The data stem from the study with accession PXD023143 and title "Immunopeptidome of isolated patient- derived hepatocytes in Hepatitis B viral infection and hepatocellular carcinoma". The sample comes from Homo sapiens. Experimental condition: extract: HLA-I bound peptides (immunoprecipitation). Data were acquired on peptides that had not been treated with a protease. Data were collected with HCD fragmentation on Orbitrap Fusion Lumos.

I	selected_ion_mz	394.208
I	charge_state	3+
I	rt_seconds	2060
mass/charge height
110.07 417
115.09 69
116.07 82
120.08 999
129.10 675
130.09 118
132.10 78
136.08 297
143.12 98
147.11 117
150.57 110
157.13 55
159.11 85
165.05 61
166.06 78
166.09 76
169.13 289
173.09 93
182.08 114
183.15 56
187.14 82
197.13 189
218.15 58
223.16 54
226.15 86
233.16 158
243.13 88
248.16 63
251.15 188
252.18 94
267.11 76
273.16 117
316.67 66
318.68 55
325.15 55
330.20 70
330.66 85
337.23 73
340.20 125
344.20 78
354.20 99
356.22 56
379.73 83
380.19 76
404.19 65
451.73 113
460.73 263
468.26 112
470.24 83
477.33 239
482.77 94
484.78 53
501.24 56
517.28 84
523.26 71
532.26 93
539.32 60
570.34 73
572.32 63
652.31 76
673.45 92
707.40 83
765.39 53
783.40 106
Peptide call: FLHEKQHEL
Estimated confidence: fairly high, 95%
Next best: none in contention
Mods: none | Chemical formula: C54H81N15O15 | Monoisotopic mass: 1179.6037 Da | Source protein: Kalirin (KALRN, O60229) | Position in protein: 867-875 | Taxon: Homo sapiens
Peaks accounted for: [(132.10, "y(1)+"), (517.28, "y(8)++"), (783.40, "b(6)+"), (460.73, "b(7)++"), (243.13, "y(2)-H2O+"), (380.19, "y(3)-H2O+"), (318.68, "y(5)-H2O++"), (765.39, "b(6)-H2O+"), (451.73, "b(7)-H2O++"), (233.16, "a(2)+"), (523.26, "internal HEKQ"), (110.07, "immonium H"), (120.08, "immonium F")]